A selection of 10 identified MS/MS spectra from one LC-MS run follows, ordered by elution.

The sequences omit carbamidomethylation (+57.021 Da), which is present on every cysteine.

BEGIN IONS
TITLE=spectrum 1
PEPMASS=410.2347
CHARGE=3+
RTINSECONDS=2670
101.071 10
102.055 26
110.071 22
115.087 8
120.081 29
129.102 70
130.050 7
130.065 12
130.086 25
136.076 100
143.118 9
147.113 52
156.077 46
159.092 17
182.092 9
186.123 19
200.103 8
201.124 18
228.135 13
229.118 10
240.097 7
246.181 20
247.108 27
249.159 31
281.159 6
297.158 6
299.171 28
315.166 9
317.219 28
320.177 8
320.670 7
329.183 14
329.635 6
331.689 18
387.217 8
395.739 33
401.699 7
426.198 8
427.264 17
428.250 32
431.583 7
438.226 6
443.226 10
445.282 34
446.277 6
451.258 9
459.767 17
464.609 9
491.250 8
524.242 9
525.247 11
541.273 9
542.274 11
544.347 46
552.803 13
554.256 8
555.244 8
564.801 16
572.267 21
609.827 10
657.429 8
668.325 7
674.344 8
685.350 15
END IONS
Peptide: GKEQELVQAVK
Confidence: 99%
Residues whose order the peaks leave open: G1-K2
Interpreted peaks:
101.071	Imm-Q
102.055	Imm-E
129.102	y1-H2O
130.086	y1-NH3
147.113	y1
186.123	b2
246.181	y2
297.158	b3-H2O
299.171	internal-VQA
315.166	b3
317.219	y3
426.198	b4-NH3
427.264	y4-H2O
428.250	y4-NH3
443.226	b4
445.282	y4
544.347	y5
554.256	b5-H2O
555.244	b5-NH3
572.267	b5
657.429	y6
668.325	b6-NH3
685.350	b6

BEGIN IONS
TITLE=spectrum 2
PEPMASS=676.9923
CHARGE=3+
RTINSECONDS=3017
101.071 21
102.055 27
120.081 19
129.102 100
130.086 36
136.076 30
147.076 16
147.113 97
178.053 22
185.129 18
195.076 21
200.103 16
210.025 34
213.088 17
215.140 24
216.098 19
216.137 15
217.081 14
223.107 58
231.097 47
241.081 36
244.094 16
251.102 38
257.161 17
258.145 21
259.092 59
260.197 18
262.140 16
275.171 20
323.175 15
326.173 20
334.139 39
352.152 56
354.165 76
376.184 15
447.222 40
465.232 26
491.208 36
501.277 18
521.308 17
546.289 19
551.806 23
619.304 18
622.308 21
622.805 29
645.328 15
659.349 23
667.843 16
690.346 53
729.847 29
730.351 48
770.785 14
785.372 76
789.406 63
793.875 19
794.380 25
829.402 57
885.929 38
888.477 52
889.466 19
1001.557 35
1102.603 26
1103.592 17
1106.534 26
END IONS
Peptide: EELAQSQHAQEQEFVQK
Confidence: 99%
Residues whose order the peaks leave open: S6-Q7, A9-E13, F14-V15
Interpreted peaks:
101.071	Imm-Q
102.055	a1
120.081	Imm-F
129.102	y1-H2O
130.086	y1-NH3
147.113	y1
231.097	a2
241.081	b2-H2O
257.161	y2-H2O
258.145	y2-NH3
259.092	b2
275.171	y2
354.165	b3-H2O
376.184	internal-EFV
521.308	y4
622.308	y10^2
622.805	y10^2 isotope
729.847	y12^2
730.351	y12^2 isotope
785.372	y13-NH3^2
793.875	y13^2
794.380	y13^2 isotope
829.402	y14^2
885.929	y15^2
1106.534	y9

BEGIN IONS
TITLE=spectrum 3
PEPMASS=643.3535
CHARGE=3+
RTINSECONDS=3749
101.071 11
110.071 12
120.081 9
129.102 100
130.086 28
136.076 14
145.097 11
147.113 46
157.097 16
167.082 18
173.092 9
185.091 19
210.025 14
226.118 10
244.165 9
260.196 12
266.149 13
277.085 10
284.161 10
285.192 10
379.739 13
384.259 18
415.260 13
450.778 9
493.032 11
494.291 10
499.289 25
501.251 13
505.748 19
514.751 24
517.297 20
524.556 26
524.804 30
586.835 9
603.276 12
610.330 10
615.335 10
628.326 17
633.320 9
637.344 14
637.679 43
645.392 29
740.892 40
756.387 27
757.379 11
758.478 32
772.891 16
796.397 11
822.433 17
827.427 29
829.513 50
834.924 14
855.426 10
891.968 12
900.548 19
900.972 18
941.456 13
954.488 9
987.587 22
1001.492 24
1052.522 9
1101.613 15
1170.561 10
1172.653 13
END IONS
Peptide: KGVVDEQANSAALKEQLK
Confidence: 99%
Residues whose order the peaks leave open: K1-V3, E15-Q16
Interpreted peaks:
101.071	Imm-Q
129.102	y1-H2O
130.086	y1-NH3
147.113	y1
157.097	internal-GV
260.196	y2
285.192	b3
379.739	y6^2
384.259	b4
415.260	y7^2
450.778	y8^2
494.291	y9^2
499.289	b5
505.748	b10-H2O^2
514.751	b10^2
517.297	y4
586.835	y11^2
610.330	b6-H2O
628.326	b6
633.320	b13-H2O^2
637.344	p-H2O^3
637.679	p-NH3^3
645.392	y5
756.387	b7
758.478	y6
772.891	y14^2
822.433	y15^2
827.427	b8
829.513	y7
834.924	b16^2
891.968	y17-NH3^2
900.548	y8
941.456	b9
987.587	y9
1101.613	y10
1170.561	b12
1172.653	y11

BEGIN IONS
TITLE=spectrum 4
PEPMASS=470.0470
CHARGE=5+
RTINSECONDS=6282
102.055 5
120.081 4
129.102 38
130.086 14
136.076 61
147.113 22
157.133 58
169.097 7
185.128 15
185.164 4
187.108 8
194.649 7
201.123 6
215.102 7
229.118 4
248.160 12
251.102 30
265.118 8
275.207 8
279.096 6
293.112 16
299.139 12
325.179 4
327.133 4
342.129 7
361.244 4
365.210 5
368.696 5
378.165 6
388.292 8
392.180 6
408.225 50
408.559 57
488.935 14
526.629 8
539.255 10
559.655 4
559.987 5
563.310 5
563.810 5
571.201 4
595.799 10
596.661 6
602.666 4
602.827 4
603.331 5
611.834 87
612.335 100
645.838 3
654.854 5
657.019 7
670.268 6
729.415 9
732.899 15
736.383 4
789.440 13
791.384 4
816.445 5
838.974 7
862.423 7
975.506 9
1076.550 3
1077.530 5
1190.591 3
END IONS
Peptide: VDYYEVLGVQRHASPEDIKK
Confidence: 99%
Residues whose order the peaks leave open: V1-D2, G8-V9, Q10-A13, P15-D17
Interpreted peaks:
102.055	Imm-E
129.102	y1-H2O
130.086	y1-NH3
136.076	Imm-Y
147.113	y1
187.108	a2
194.649	y3^2
215.102	b2
275.207	y2
342.129	internal-PED
365.210	y6^2
378.165	b3
388.292	y3
392.180	internal-YEV
488.935	y13^3
526.629	y14^3
559.655	y15^3
559.987	y15^3 isotope
571.201	internal-DYYE
602.666	y16^3
654.854	y11^2
657.019	y17^3
670.268	b5
729.415	y6
732.899	y13^2
789.440	y14^2
816.445	y7
838.974	y15^2

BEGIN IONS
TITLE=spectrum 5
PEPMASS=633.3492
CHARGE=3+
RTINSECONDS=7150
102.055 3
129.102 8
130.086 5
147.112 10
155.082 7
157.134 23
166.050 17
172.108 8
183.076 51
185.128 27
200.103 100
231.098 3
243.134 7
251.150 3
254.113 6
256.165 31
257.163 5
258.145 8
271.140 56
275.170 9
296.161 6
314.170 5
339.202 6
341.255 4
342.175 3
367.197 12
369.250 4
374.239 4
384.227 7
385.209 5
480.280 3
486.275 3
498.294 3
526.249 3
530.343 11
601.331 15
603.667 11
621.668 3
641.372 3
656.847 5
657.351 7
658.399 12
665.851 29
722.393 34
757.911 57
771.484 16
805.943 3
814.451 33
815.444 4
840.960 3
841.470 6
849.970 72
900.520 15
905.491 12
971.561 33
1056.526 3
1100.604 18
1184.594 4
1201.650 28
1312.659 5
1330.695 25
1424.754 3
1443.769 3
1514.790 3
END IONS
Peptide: AQALAIETEAELQRVQK
Confidence: 99%
Residues whose order the peaks leave open: A1-Q2
Interpreted peaks:
102.055	Imm-E
129.102	y1-H2O
130.086	y1-NH3
147.112	y1
157.134	internal-AL-CO
172.108	a2
183.076	b2-NH3
185.128	internal-AL
200.103	b2
231.098	internal-ET
243.134	internal-IE
254.113	b3-NH3
256.165	internal-ALA
257.163	y4-NH3^2
258.145	y2-NH3
271.140	b3
275.170	y2
296.161	internal-AIE-H2O
314.170	internal-AIE
367.197	b4-NH3
369.250	internal-ALAI
374.239	y3
384.227	b4
530.343	y4
601.331	y10^2
641.372	y5-NH3
656.847	y11-H2O^2
657.351	y11-H2O^2 isotope
658.399	y5
665.851	y11^2
722.393	y12^2
757.911	y13^2
771.484	y6
805.943	y14-NH3^2
814.451	y14^2
840.960	y15-H2O^2
849.970	y15^2
900.520	y7
905.491	y16-NH3^2
971.561	y8
1100.604	y9
1201.650	y10
1330.695	y11
1443.769	y12

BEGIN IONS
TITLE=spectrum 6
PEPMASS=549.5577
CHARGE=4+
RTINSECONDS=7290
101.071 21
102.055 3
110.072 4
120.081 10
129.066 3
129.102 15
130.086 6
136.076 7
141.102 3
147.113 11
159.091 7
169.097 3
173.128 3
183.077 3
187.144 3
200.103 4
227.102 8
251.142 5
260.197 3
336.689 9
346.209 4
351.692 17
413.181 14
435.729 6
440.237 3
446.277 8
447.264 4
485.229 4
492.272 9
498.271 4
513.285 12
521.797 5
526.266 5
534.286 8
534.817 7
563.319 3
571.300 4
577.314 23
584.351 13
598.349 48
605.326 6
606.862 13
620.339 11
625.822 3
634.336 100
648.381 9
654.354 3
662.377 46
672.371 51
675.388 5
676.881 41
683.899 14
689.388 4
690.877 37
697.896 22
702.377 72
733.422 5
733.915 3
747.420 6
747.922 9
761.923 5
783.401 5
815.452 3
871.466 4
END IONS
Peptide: LWRDGRGALQNIIPASTGAAK
Confidence: 99%
Residues whose order the peaks leave open: L1-D4, G5-L9, S16-T17, G18-A20
Interpreted peaks:
101.071	Imm-Q
129.066	internal-GA
129.102	y1-H2O
130.086	y1-NH3
141.102	internal-PA-CO
147.113	y1
159.091	Imm-W
169.097	internal-PA
200.103	internal-GAA
346.209	y4
351.692	y8^2
513.285	b9^2
521.797	y11^2
534.286	y6
571.300	b4
577.314	b10^2
605.326	y7
625.822	b11-NH3^2
634.336	b11^2
690.877	b12^2
702.377	y8
747.420	b13^2
747.922	b13^2 isotope

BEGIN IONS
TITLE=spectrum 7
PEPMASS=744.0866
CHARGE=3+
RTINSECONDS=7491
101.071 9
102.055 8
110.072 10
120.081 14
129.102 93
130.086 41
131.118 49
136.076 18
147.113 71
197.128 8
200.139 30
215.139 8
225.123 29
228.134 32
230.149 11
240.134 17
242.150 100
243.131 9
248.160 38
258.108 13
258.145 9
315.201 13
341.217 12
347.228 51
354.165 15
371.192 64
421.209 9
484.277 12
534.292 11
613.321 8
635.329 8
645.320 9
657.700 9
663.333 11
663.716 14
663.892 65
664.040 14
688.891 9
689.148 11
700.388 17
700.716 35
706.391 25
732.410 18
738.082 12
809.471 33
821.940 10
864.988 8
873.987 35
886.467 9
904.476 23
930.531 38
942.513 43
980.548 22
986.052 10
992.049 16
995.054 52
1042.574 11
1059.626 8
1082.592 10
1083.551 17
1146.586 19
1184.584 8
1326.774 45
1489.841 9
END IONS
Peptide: LQELEKYPGIQTRVLDVTK
Confidence: 99%
Residues whose order the peaks leave open: P8-D16
Interpreted peaks:
101.071	Imm-Q
102.055	Imm-E
129.102	y1-H2O
130.086	y1-NH3
136.076	Imm-Y
147.113	y1
225.123	b2-NH3
230.149	y2-H2O
240.134	internal-EK-H2O
242.150	b2
248.160	y2
258.108	internal-QE
258.145	internal-EK
347.228	y3
354.165	b3-NH3
371.192	b3
421.209	internal-EKY
484.277	b4
534.292	internal-LEKY
613.321	b5
663.892	y12^2
706.391	y18^3
738.082	p-H2O^3
809.471	y14^2
864.988	y15-H2O^2
873.987	y15^2
886.467	b7-H2O
904.476	b7
930.531	y16^2
942.513	b16^2
986.052	y17-H2O^2
992.049	b17^2
995.054	y17^2
1042.574	b18^2
1326.774	y12
1489.841	y13

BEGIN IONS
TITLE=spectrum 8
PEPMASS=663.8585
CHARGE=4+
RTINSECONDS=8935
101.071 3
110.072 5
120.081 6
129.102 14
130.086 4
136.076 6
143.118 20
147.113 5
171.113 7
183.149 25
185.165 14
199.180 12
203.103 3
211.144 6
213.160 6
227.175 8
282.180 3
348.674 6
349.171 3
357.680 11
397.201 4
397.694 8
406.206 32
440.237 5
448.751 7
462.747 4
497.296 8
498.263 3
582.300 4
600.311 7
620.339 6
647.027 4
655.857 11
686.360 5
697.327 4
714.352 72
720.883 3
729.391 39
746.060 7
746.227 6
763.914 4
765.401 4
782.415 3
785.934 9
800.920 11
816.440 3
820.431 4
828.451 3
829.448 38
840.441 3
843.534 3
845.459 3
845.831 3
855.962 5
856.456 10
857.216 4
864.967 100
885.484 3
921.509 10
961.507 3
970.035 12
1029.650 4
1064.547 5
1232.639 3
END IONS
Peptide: GRPTSTNPIASIFAWTRGLEHRGK
Confidence: 90%
Residues whose order the peaks leave open: G1-T6, W15-E20, H21-G23
Interpreted peaks:
110.072	Imm-H
120.081	Imm-F
129.102	y1-H2O
130.086	y1-NH3
143.118	internal-GL-CO
147.113	y1
171.113	internal-GL
183.149	internal-PI-CO
211.144	internal-PI
282.180	internal-PIA
348.674	b7-H2O^2
357.680	b7^2
397.201	b8-H2O^2
397.694	b8-NH3^2
406.206	b8^2
462.747	b9^2
497.296	y4
498.263	b10^2
582.300	b6-H2O
600.311	b6
620.339	y10^2
647.027	y17^3
655.857	y11^2
686.360	a7
697.327	b7-NH3
714.352	b7
720.883	y12-NH3^2
729.391	y12^2
785.934	y13^2
829.448	y14^2
855.962	y15-H2O^2
856.456	y15-NH3^2
864.967	y15^2
921.509	y16^2
970.035	y17^2
1064.547	b11-H2O

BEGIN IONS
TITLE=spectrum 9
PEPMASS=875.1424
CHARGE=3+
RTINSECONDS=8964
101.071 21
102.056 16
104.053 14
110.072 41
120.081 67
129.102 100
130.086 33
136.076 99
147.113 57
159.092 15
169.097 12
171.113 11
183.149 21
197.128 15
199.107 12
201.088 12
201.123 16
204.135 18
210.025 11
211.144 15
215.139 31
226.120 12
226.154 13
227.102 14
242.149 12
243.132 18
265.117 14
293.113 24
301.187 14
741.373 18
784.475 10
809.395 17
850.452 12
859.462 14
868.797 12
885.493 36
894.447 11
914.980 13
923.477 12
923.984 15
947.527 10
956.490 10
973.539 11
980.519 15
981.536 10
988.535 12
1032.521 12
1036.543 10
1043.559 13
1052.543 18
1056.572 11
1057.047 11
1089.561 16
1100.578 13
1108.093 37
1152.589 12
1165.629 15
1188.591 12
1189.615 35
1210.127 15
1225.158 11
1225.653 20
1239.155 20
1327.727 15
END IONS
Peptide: AEAETLVSRVLFEGTRAVGVEYVK
Confidence: 90%
Residues whose order the peaks leave open: A1-E2, A3-V10, L11-V20
Interpreted peaks:
102.056	Imm-E
120.081	Imm-F
129.102	y1-H2O
130.086	y1-NH3
136.076	Imm-Y
147.113	y1
201.088	b2
1043.559	b20^2
1056.572	b10
1108.093	b21^2
1189.615	b22^2
1239.155	b23^2

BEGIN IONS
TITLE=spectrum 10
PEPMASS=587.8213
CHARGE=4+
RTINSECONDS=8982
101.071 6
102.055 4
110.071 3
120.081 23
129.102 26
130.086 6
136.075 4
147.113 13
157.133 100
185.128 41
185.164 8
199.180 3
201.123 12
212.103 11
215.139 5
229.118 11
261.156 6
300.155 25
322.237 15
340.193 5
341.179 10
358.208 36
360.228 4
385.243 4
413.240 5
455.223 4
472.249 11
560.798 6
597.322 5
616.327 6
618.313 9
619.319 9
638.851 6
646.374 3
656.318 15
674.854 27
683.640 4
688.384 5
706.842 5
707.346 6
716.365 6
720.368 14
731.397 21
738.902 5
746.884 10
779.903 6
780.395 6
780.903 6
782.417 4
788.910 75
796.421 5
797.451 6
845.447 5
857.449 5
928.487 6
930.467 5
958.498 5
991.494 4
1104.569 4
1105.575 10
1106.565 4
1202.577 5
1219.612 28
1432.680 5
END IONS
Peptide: KEPELFQTVAEGLRQLYAQK
Confidence: 90%
Residues whose order the peaks leave open: K1-L5, F6-Q7, A10-Q19
Interpreted peaks:
101.071	Imm-Q
102.055	Imm-E
120.081	Imm-F
129.102	y1-H2O
130.086	y1-NH3
136.075	Imm-Y
147.113	y1
597.322	b5
638.851	y11^2
688.384	y12^2
738.902	y13^2

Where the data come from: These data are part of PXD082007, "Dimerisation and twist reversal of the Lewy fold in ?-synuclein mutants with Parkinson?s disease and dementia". Source species: Homo sapiens. Recorded for this sample: material: brain; extract: sarkosyl-insoluble fraction; clinical group: Parkinson's disease; method: label-free LC-MS/MS, Q Exactive Plus. Peptides were produced with trypsin as the protease. These are HCD spectra.